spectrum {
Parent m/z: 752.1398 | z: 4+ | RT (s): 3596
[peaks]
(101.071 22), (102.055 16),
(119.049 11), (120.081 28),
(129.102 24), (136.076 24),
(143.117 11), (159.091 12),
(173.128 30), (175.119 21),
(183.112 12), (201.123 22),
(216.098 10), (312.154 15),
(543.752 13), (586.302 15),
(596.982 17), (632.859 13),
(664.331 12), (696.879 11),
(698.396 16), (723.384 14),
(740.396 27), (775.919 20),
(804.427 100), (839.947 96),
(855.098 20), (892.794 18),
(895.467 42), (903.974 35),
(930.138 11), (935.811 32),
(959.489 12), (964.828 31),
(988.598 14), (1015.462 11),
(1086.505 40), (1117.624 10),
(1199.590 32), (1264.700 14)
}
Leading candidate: LSELDDRADALQAGASQFESSAAKLKRK - high
Modifications: none; Monoisotopic mass: 3004.5578 Da; Error: -9.2 ppm; Intensity explained: 74%; Cleavages seen: 11 of 27; Protein's organism: Homo sapiens; Order taken from the database: D5-D9, A15-Q17, F18-K28
Peak identities: 804.427: y15^2, 839.947: y16^2, 895.467: y17-17^2, 1086.505: b10, 903.974: y17^2, 1199.590: b11, 935.811: y26^3, 964.828: y27^3, 173.128: a2, 120.081: Imm-F, 129.102: y1-18, 201.123: b2, 101.071: Imm-Q, 855.098: y24^3, 775.919: y14^2, 892.794: y25^3, 102.055: Imm-E, 312.154: b3-18, 543.752: b10^2, 632.859: y11^2, 664.331: b12^2, 183.112: b2-18, 1015.462: b9, 216.098: int(GAS)

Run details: Source species: Homo sapiens. This is a methods study that refines preparation of the anti-K-GG (di-glycine remnant) antibody for routine enrichment and quantification of ubiquitination sites. Triple-SILAC Jurkat cells were left untreated or treated with the proteasome inhibitor MG132 or the deubiquitinase inhibitor PR-619, K-GG enriched and fractionated by basic reversed-phase chromatography. Separate runs titrate the protein input amount and the amount of crosslinked antibody. Sample conditions: extract: K-GG peptide immunoprecipitation; dose: 10 mg protein input. The proteins had been digested by trypsin. Which fragmentation method? HCD.